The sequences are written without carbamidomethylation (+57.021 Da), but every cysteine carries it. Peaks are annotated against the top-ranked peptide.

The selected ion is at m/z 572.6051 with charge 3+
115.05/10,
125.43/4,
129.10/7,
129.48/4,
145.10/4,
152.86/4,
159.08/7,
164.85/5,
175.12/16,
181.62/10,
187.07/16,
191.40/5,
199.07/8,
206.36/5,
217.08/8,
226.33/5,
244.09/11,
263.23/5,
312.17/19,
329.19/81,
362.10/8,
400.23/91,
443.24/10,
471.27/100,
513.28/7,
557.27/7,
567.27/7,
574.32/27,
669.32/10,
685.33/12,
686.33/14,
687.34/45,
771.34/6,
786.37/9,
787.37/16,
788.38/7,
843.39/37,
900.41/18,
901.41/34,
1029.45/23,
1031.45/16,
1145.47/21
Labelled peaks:
  115.05 b2
  159.08 internal TG
  175.12 y1
  187.07 internal GE
  199.07 internal DT-18
  217.08 internal DT
  244.09 b3
  312.17 y3-17
  329.19 y3
  400.23 y4
  471.27 y5
  513.28 b5
  669.32 y7-18
  685.33 b7
  687.34 y7
  771.34 b17^2
  786.37 b8
  843.39 b9
  900.41 b10
  1029.45 b11
  1031.45 y11
Call: GGEIRGDTGGEDTAAPGR (prob. 0.99)
Modified residues: none; Elemental formula: C67H110N24O29; Explained intensity: 72%; Bonds covered: 12 of 17; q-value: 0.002; From protein: dCTP pyrophosphatase 1 (DCTPP1, Q9H773); Protein's organism: Homo sapiens; Order taken from the database: I4-R5, G6-D7, D12-T13, P16-G17

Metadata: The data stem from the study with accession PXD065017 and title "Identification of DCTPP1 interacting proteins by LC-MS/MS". The analysed material came from Homo sapiens. Sample details: strain: HTR-8/SVneo; material: cell lysate; treatment: anti-HA immunoprecipitation; extract: anti-HA immunoprecipitate, in-gel tryptic digest. Peptides were generated by digestion with trypsin. Instrument = Orbitrap Eclipse. The software merged each recognised isotope cluster into one peak at charge 1.